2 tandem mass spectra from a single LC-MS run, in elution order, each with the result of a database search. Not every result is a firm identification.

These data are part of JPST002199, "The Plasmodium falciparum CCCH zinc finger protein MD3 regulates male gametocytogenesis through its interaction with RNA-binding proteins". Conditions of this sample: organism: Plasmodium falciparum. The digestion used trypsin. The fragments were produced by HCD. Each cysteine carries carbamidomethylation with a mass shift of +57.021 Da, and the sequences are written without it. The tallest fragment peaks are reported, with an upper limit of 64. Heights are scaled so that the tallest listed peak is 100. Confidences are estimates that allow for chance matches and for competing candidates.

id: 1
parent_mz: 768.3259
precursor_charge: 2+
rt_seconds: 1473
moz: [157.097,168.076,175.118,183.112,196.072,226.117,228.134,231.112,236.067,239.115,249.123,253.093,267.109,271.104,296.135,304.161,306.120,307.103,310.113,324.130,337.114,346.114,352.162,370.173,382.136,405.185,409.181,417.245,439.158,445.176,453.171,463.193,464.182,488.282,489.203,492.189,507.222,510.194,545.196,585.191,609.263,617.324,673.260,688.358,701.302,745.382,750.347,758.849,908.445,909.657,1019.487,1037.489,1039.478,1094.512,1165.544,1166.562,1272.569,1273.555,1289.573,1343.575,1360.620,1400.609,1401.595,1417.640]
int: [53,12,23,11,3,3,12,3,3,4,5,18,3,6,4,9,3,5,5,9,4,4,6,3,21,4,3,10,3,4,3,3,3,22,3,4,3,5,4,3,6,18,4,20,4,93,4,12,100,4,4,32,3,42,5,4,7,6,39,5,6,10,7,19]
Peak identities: no assignments
Best hit: no confident match

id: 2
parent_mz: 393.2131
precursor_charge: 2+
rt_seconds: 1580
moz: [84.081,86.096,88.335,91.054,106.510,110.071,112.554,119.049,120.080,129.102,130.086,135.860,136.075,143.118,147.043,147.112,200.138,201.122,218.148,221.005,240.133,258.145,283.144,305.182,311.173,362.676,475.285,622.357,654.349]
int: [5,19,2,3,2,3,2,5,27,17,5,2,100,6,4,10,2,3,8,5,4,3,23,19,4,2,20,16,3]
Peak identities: 136.075 immonium Y, 120.080 immonium F, 283.144 a2, 475.285 y5, 86.096 immonium L/I, 305.182 y3, 129.102 y1-H2O, 622.357 y6, 147.112 y1, 218.148 y2, 84.081 immonium K-NH3, 130.086 y1-NH3, 240.133 int(GIS-H2O), 258.145 int(GIS), 201.122 y2-NH3, 200.138 y2-H2O
Best hit: YFGISAK
Confidence: probable
Share of listed intensity explained: 88%
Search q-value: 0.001
Residues whose order the peaks leave open: G3-I4